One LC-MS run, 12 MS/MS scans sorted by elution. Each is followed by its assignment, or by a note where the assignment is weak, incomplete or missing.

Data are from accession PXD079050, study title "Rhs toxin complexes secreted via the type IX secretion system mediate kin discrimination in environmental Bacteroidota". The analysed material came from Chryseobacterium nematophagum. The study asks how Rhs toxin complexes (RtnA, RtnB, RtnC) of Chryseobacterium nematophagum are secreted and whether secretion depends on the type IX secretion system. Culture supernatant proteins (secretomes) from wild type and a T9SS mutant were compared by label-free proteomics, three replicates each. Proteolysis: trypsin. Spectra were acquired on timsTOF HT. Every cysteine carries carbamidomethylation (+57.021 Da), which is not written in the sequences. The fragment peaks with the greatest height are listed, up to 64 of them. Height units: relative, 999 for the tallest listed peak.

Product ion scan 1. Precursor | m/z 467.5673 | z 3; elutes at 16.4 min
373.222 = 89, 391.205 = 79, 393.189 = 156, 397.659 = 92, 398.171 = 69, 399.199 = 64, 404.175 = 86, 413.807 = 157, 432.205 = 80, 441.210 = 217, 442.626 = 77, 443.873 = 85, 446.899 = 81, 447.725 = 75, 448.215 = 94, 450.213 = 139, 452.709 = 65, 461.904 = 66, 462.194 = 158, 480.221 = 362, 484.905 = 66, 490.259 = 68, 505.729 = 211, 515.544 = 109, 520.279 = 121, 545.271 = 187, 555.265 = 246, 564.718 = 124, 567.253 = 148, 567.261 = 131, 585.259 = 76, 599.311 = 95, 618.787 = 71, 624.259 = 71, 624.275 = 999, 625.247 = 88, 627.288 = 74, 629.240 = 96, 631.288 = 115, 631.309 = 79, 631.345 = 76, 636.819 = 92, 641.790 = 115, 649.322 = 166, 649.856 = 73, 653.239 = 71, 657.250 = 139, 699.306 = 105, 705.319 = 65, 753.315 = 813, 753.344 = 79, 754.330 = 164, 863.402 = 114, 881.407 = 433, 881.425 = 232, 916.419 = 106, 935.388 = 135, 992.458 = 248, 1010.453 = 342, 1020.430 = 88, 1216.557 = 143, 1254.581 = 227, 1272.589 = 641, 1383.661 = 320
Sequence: KYVEKEGSSSMR
How sure: 99%
Chemical formula: C58H97N17O21S | Share of listed intensity explained: 50%
Peak labels: 624.275 y6; 753.315 y7; 1272.589 y11; 881.407 y8; 480.221 y4; 1010.453 y9; 555.265 y10^2+; 1254.581 y11-18; 441.210 y8^2+; 505.729 y9^2+; 393.189 y3; 567.253 y5; 520.279 b4; 863.402 y8-18; 373.222 b3-18; 432.205 y8-18^2+; 631.345 b5-17

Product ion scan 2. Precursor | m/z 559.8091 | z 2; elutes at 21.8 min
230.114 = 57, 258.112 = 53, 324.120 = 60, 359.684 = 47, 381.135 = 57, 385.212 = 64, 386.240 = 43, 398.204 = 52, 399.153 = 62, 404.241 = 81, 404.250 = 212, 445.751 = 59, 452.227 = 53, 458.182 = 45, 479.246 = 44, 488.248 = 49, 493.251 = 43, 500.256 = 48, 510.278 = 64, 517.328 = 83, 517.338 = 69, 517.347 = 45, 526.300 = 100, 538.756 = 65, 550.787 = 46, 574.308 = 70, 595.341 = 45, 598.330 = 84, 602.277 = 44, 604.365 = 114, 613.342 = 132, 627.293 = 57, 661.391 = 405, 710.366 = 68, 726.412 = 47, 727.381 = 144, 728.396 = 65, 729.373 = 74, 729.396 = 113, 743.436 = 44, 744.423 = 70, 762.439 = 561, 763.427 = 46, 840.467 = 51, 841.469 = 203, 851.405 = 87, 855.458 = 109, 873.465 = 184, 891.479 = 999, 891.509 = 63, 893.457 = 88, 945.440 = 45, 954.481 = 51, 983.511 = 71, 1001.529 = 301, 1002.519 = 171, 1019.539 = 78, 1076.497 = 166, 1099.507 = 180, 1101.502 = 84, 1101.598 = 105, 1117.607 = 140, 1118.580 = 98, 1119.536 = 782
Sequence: VQETGSIGTVK
How sure: 99%
Chemical formula: C47H83N13O18 | Share of listed intensity explained: 43%
Peak labels: 891.479 y9; 762.439 y8; 661.391 y7; 1001.529 y10-18; 404.250 y4; 873.465 y9-18; 1002.519 y10-17; 604.365 y6; 1019.539 y10; 744.423 y8-18; 517.338 y5; 510.278 y10^2+; 954.481 b10-18; 602.277 b6; 386.240 y4-18

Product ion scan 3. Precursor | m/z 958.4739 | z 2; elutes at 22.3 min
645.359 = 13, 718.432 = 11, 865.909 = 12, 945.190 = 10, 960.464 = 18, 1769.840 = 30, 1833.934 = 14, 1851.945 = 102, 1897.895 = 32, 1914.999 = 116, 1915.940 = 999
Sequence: GKLYKQEM(ox)YDHNFVK
How sure: 60%
Not ruled out: another sequence or form (40%)
Peak labels: 1915.940 parent; 1769.840 b14; 865.909 y13^2+; 718.432 b6

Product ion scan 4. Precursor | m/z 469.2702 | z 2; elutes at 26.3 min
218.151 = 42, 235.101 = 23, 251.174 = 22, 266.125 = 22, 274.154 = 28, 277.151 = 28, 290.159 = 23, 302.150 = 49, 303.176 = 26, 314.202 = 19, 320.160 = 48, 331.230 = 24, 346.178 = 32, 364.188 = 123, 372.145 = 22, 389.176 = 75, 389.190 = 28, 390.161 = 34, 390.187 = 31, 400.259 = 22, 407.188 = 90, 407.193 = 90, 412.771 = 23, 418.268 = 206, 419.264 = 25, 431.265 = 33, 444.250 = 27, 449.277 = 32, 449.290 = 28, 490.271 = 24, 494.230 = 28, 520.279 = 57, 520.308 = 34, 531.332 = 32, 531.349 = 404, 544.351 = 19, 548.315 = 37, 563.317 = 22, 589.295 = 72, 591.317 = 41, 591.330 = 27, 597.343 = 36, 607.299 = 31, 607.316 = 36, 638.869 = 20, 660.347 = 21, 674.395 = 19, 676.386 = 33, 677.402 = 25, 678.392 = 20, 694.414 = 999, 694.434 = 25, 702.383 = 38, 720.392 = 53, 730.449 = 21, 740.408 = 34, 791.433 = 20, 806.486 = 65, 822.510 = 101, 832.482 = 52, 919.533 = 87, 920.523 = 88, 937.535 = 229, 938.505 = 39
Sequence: DKYLSLAK
How sure: 99%
Chemical formula: C43H72N10O13 | Share of listed intensity explained: 62%
Peak labels: 694.414 y6; 531.349 y5; 937.535 parent; 418.268 y4; 364.188 int. YLS; 822.510 y7; 407.193 b3; 589.295 b5-18; 520.279 b4; 720.392 b6; 218.151 y2; 702.383 b6-18; 607.316 b5; 390.161 b3-17; 346.178 int. YLS-18; 331.230 y3; 400.259 y4-18; 791.433 b7

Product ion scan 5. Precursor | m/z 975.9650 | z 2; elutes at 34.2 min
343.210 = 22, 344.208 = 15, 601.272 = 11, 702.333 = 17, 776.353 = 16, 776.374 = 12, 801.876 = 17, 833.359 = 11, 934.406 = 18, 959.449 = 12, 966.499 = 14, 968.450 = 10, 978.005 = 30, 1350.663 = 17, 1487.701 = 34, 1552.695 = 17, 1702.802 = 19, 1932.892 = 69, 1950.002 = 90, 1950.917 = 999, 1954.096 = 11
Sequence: TFTNHTMTLQGNFDPAR
How sure: 90%
Chemical formula: C84H127N25O27S | Share of listed intensity explained: 80%
Peak labels: 1950.917 parent; 1487.701 y13; 343.210 y3; 1702.802 y15; 934.406 b8; 1350.663 y12; 702.333 b6; 776.374 y7; 601.272 b5; 833.359 b7

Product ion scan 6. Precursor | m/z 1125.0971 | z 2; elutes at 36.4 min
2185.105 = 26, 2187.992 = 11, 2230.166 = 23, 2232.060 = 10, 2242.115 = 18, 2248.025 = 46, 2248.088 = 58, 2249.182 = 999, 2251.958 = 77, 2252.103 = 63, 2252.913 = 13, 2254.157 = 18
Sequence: KGTQYVVQDLGIIKDDASNGK
How sure: 60%
Not ruled out: another sequence or form (40%)
Peak labels: 2249.182 parent

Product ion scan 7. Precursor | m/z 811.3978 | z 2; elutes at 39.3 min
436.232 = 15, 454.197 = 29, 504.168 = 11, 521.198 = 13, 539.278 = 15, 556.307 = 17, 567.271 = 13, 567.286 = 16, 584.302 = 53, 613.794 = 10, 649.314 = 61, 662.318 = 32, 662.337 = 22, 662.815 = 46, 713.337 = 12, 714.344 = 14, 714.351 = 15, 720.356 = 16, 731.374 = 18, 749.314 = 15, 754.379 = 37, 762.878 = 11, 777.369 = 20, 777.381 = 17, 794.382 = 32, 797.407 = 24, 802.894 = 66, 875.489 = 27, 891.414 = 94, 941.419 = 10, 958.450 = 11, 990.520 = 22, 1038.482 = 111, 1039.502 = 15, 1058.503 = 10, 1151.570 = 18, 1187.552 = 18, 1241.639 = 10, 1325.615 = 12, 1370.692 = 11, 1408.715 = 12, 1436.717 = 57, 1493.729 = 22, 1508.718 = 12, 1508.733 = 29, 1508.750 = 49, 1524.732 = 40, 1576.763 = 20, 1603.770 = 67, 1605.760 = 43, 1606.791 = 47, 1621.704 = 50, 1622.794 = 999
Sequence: AGLDNLFNQDQTSAK
How sure: 90%
Chemical formula: C68H108N20O26 | Share of listed intensity explained: 20%
Peak labels: 1038.482 y9; 891.414 y8; 649.314 y6; 584.302 b6; 454.197 b5-17; 1493.729 y13; 777.369 y7; 1151.570 y10; 731.374 b7; 556.307 a6; 567.286 y10-18^2+; 714.344 b7-17; 567.271 b6-17

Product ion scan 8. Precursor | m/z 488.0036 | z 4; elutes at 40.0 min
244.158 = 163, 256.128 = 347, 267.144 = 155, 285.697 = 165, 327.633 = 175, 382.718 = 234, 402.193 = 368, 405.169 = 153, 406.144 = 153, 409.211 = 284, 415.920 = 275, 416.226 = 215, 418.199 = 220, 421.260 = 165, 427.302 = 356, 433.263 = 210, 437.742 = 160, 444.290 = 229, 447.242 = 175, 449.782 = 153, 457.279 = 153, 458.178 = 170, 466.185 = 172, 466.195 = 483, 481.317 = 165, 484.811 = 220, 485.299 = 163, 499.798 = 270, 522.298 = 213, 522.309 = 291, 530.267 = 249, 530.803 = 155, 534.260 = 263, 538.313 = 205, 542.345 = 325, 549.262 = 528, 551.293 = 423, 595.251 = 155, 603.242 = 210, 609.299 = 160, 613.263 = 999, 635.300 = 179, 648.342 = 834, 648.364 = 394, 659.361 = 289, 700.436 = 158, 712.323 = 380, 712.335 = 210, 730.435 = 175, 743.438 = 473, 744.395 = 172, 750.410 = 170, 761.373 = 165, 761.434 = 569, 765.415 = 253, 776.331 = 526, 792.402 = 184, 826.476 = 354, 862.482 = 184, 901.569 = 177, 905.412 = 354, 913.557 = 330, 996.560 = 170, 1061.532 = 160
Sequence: GIKKPIEFM(ox)IYFM(ox)DGK
How sure: 90%
Chemical formula: C91H141N19O24S2 | Share of listed intensity explained: 20%
Peak labels: 613.263 y5; 776.331 y6; 466.195 y4; 427.302 b4; 913.557 b8; 712.335 y6-64; 530.803 b9^2+; 595.251 y5-18; 457.279 b8^2+
Further peaks fit a co-eluting peptide: LTLPTAGFR, 2+, precursor 488.28. Ions: 551.293 y5; 648.342 y6; 761.434 y7; 862.482 y8

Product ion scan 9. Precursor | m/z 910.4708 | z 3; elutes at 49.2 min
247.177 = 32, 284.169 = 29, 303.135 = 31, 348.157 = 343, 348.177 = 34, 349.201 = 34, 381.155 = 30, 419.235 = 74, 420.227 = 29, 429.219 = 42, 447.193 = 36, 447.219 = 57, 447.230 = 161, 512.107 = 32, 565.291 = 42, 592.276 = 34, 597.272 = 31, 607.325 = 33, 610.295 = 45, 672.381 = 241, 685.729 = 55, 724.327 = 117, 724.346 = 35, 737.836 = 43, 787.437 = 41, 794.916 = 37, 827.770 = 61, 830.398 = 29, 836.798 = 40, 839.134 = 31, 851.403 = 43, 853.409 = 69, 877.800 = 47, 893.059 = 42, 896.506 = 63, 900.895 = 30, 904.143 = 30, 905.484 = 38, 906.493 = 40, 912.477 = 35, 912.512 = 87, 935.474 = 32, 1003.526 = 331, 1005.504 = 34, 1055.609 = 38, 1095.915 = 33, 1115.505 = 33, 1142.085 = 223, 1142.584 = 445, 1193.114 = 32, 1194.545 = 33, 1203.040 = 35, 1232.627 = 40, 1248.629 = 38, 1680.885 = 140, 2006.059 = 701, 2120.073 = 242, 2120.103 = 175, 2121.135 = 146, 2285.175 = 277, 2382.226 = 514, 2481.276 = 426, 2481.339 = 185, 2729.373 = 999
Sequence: TM(ox)VVYNPDITNYIVRFDPNWKK
How sure: 90%
Chemical formula: C126H189N31O35S | Share of listed intensity explained: 68%
Peak labels: 2729.373 parent; 2006.059 y16; 2382.226 y19; 1142.584 y18^2+ M+1; 2481.276 y20; 348.157 b3; 1003.526 y16^2+; 672.381 y5; 1142.085 y18^2+; 2120.103 y17; 447.230 b4; 1680.885 y13; 724.327 b6; 419.235 a4; 827.770 y20^3+; 610.295 b5; 429.219 b4-18; 1232.627 y20-17^2+; 592.276 b5-18

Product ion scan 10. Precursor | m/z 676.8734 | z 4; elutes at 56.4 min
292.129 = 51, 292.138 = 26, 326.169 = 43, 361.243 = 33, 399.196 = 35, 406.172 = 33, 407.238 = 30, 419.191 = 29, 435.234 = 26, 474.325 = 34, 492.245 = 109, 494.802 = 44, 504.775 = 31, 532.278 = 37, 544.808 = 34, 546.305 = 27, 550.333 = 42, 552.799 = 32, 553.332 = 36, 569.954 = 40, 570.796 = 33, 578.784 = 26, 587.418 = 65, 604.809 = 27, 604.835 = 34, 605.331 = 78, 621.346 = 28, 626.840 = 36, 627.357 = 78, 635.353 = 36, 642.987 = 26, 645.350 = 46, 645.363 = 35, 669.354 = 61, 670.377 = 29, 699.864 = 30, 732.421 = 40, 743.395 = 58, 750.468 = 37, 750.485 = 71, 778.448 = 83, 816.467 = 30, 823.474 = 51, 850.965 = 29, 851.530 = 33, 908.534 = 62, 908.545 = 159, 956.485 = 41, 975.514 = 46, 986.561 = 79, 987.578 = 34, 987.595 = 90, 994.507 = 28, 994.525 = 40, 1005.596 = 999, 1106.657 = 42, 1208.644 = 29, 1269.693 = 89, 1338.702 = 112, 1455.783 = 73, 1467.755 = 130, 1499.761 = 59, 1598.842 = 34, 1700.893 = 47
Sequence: SIYQPNKPIDISELTPGTYILTIK
How sure: 90%
Chemical formula: C125H202N28O38 | Share of listed intensity explained: 57%
Peak labels: 1005.596 y9; 908.545 y8; 1467.755 b13-18; 1338.702 b12-18; 492.245 b4; 987.595 y9-18; 1269.693 b11; 587.418 y5; 743.395 b13^2+; 292.129 int. YQ; 326.169 int. PID; 1106.657 y10; 550.333 int. PNKPI; 532.278 int. PGTYI; 750.468 y6; 635.353 b11^2+; 626.840 b11-17^2+; 645.363 int. PGTYIL; 474.325 y4; 1598.842 b14; 361.243 y3; 851.530 y7; 419.191 int. PGTY

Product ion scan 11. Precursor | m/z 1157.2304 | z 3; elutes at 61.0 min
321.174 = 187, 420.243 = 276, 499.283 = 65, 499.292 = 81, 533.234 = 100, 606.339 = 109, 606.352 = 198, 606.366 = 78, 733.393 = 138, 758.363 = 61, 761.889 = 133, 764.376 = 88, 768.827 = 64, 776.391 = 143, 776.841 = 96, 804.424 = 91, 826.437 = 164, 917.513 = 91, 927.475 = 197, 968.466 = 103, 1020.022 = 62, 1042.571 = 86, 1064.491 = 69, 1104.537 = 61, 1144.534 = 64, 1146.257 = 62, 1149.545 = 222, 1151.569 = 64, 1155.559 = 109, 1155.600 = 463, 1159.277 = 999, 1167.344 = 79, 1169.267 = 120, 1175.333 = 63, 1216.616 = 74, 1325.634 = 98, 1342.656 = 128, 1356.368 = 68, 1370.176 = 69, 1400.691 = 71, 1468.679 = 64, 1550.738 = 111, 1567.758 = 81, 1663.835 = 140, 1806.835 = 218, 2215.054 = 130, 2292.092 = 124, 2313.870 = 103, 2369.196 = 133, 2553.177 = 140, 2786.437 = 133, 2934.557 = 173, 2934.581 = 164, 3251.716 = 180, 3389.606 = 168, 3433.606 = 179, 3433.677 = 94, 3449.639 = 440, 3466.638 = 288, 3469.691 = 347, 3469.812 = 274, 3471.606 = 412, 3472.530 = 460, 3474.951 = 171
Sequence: AGVTVASFALNGGQNYIYENGSTDLTGYSVVSSK
How sure: 90%
Chemical formula: C152H233N39O54 | Share of listed intensity explained: 26%
Peak labels: 1155.600 y11; 420.243 y4; 1806.835 y17; 927.475 y9; 321.174 y3; 826.437 y8; 1663.835 b17; 2553.177 y24; 733.393 b8; 1550.738 b16; 606.339 y6; 1325.634 y13-18; 917.513 b10; 804.424 b9; 1400.691 y14; 499.283 b6; 1151.569 parent-17^3+

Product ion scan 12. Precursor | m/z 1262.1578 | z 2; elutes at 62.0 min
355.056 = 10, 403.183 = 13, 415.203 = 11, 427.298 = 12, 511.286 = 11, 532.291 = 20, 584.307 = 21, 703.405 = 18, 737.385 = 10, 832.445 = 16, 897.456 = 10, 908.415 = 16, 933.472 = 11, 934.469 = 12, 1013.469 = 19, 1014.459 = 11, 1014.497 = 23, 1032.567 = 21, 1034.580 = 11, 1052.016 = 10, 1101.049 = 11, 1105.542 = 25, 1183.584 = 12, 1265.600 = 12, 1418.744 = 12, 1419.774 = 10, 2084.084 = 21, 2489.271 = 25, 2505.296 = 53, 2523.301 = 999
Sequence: M(ox)ASILAGATTTAGSEITVEALSSVAR
How sure: 60%
Not ruled out: another sequence or form (40%)
Peak labels: 2523.301 parent; 1105.542 b12; 1032.567 y10; 703.405 y7; 832.445 y8; 1418.744 y14; 934.469 b10 M+1; 933.472 b10